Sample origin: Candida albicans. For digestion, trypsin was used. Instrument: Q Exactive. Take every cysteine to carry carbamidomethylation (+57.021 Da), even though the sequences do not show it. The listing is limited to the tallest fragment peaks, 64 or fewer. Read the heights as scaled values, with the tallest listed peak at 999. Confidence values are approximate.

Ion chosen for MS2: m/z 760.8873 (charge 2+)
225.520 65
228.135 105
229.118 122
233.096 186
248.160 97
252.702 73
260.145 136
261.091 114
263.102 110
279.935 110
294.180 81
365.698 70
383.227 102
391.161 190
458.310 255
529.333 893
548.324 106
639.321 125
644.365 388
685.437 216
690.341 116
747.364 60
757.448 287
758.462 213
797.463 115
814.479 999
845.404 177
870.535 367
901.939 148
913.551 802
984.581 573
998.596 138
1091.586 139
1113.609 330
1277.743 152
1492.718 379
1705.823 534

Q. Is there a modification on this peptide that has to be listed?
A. Nope.

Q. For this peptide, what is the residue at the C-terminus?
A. Lysine, i.e. K.

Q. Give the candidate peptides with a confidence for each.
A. EMFDQLIDPLATK, firm, 99%

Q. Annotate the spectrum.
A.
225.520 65 n/a
228.135 105 n/a
229.118 122 n/a
233.096 186 a2
248.160 97 y2
252.702 73 n/a
260.145 136 n/a
261.091 114 b2
263.102 110 n/a
279.935 110 n/a
294.180 81 n/a
365.698 70 n/a
383.227 102 n/a
391.161 190 FDQ internal
458.310 255 n/a
529.333 893 y5
548.324 106 n/a
639.321 125 n/a
644.365 388 y6
685.437 216 n/a
690.341 116 n/a
747.364 60 n/a
757.448 287 y7
758.462 213 n/a
797.463 115 n/a
814.479 999 n/a
845.404 177 n/a
870.535 367 y8
901.939 148 n/a
913.551 802 n/a
984.581 573 n/a
998.596 138 y9
1091.586 139 n/a
1113.609 330 y10
1277.743 152 n/a
1492.718 379 n/a
1705.823 534 n/a

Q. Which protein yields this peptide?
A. Probable electron transfer flavoprotein subunit alpha (CAALFM_C604560WA, A0A1D8PQF9), residues 227 to 239.

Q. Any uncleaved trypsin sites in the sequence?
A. None.

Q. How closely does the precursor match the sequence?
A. Computed m/z 760.8869, giving +0.5 ppm error.